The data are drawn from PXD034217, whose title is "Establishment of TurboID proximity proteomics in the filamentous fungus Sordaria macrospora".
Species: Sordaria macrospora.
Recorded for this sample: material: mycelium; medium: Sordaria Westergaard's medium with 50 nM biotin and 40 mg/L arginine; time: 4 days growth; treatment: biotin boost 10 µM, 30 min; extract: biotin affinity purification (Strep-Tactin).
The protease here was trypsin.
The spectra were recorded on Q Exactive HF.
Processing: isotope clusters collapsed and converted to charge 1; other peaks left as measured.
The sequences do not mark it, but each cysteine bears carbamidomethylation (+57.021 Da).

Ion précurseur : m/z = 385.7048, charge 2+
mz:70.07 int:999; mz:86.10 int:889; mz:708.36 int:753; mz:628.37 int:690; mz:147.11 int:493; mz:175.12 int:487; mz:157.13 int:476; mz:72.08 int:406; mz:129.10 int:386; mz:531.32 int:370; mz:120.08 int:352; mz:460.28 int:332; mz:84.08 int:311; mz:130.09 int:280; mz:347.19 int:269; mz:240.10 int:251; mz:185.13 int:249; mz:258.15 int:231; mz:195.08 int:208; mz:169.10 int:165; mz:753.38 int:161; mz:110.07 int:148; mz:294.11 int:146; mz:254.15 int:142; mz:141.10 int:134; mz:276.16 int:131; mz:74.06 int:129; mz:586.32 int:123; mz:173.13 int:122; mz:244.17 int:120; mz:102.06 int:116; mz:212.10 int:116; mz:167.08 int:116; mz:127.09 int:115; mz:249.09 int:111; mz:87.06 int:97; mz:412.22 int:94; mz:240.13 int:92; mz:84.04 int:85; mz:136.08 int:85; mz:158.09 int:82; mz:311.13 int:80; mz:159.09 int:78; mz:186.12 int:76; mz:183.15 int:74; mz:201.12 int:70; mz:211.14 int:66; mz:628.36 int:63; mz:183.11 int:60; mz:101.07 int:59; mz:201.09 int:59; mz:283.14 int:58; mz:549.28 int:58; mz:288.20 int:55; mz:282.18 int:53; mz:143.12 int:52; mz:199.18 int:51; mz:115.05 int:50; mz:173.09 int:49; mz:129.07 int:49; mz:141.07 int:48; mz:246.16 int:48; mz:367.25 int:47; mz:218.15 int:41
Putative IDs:
- (fo)-NPALAEK [80%]
- none of these [20%]
Fragment assignments:
mz:70.07 int:999 Imm-P; mz:86.10 int:889 Imm-L/I; mz:708.36 int:753 ?; mz:628.37 int:690 y(6); mz:147.11 int:493 y(1); mz:175.12 int:487 ?; mz:157.13 int:476 int AL-CO; mz:72.08 int:406 ?; mz:129.10 int:386 y(1)-H2O; mz:531.32 int:370 y(5); mz:120.08 int:352 ?; mz:460.28 int:332 y(4); mz:84.08 int:311 Imm-K-NH3; mz:130.09 int:280 y(1)-NH3; mz:347.19 int:269 y(3); mz:240.10 int:251 b(2); mz:185.13 int:249 int AL; mz:258.15 int:231 y(2)-H2O; mz:195.08 int:208 ?; mz:169.10 int:165 int PA; mz:753.38 int:161 ?; mz:110.07 int:148 ?; mz:294.11 int:146 b(3)-NH3; mz:254.15 int:142 ?; mz:141.10 int:134 int PA-CO; mz:276.16 int:131 y(2); mz:74.06 int:129 ?; mz:586.32 int:123 ?; mz:173.13 int:122 ?; mz:244.17 int:120 ?; mz:102.06 int:116 Imm-E; mz:212.10 int:116 a(2); mz:167.08 int:116 ?; mz:127.09 int:115 ?; mz:249.09 int:111 ?; mz:87.06 int:97 Imm-N; mz:412.22 int:94 ?; mz:240.13 int:92 ?; mz:84.04 int:85 Imm-E-H2O; mz:136.08 int:85 ?; mz:158.09 int:82 ?; mz:311.13 int:80 b(3); mz:159.09 int:78 ?; mz:186.12 int:76 ?; mz:183.15 int:74 ?; mz:201.12 int:70 ?; mz:211.14 int:66 ?; mz:628.36 int:63 ?; mz:183.11 int:60 ?; mz:101.07 int:59 ?; mz:201.09 int:59 int AE; mz:283.14 int:58 a(3); mz:549.28 int:58 ?; mz:288.20 int:55 ?; mz:282.18 int:53 int PAL; mz:143.12 int:52 ?; mz:199.18 int:51 ?; mz:115.05 int:50 a(1); mz:173.09 int:49 int AE-CO; mz:129.07 int:49 ?; mz:141.07 int:48 ?; mz:246.16 int:48 ?; mz:367.25 int:47 ?; mz:218.15 int:41 ?